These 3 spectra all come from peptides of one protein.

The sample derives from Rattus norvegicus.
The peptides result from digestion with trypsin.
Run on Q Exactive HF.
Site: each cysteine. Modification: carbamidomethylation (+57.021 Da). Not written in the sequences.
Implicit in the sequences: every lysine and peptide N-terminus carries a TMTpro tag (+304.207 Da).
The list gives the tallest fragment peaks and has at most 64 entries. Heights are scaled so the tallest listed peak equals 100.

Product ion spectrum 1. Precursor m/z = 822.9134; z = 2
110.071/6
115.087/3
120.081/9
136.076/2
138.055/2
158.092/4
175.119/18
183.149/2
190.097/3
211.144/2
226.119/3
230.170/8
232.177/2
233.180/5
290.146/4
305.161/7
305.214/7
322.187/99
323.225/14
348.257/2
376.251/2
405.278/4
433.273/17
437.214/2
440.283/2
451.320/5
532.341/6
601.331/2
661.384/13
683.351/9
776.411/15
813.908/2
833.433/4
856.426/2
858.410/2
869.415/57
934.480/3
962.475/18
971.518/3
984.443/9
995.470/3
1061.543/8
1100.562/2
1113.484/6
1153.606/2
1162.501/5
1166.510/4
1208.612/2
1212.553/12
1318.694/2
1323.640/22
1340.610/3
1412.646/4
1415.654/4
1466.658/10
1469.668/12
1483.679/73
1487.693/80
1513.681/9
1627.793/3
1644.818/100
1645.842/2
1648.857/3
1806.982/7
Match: QVEDGEVFDFR, probability 99%
Assigned peaks: 175.119: y1, 322.187: y2, 437.214: y3, 683.351: y5, 869.415: y7, 984.443: y8, 1113.484: y9, 1212.553: y10, 433.273: b1, 532.341: b2, 661.384: b3, 776.411: b4, 833.433: b5, 962.475: b6, 1061.543: b7, 1208.612: b8, 1323.640: b9, 158.092: y1-NH3, 305.161: y2-NH3, 405.278: a1, 934.480: a6, 813.908: precursor-H2O^2, 1644.818: precursor, 120.081: Imm-F, 305.214: intact tag

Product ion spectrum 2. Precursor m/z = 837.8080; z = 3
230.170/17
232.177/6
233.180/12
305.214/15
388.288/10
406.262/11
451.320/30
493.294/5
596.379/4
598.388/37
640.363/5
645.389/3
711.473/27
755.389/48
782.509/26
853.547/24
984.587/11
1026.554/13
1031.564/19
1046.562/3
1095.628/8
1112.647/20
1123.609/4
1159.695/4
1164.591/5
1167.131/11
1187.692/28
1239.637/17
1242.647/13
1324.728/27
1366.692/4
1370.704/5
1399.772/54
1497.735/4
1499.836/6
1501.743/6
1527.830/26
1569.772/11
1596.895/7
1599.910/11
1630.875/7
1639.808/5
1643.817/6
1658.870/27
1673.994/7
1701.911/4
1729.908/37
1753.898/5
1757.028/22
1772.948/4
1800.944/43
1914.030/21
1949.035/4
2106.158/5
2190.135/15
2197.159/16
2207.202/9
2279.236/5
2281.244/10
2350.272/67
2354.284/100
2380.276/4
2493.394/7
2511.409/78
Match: TSFDKPDQMAALFK, probability 99%
Assigned peaks: 451.320: y1, 598.388: y2, 711.473: y3, 782.509: y4, 853.547: y5, 984.587: y6, 1112.647: y7, 1324.728: y9, 1757.028: y10, 2106.158: y13, 406.262: b1, 493.294: b2, 640.363: b3, 755.389: b4, 1187.692: b5, 1399.772: b7, 1527.830: b8, 1658.870: b9, 1729.908: b10, 1800.944: b11, 1914.030: b12, 1095.628: y7-NH3, 1159.695: a5, 1499.836: a8, 1630.875: a9, 1701.911: a10, 1772.948: a11, 2511.409: precursor, 645.389: int(DKP), 305.214: intact tag

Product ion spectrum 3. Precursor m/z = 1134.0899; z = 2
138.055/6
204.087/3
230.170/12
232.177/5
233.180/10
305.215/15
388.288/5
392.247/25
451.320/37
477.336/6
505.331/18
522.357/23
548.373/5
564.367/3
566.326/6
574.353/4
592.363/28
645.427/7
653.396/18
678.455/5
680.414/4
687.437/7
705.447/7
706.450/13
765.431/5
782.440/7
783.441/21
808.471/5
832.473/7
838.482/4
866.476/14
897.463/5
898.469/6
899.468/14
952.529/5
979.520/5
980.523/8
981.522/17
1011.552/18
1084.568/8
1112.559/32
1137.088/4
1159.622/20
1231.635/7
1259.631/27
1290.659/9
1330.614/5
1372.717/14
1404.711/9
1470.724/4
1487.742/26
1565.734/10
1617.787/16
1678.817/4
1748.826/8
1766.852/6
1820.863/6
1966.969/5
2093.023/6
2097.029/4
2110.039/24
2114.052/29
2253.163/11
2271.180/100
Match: SLSLCNMFLDEMAK, probability 99%
Assigned peaks: 451.320: y1, 522.357: y2, 653.396: y3, 782.440: y4, 897.463: y5, 392.247: b1, 505.331: b2, 592.363: b3, 705.447: b4, 979.520: b6, 574.353: b3-H2O, 687.437: b4-H2O, 477.336: a2, 564.367: a3, 305.215: intact tag

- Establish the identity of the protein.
  Nck-associated protein 1 (Nckap1, P55161).

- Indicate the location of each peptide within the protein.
  QVEDGEVFDFR (474-484), SLSLCNMFLDEMAK (595-608), TSFDKPDQMAALFK (882-895).

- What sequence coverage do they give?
  Out of 1128 residues, 39; that is 3%.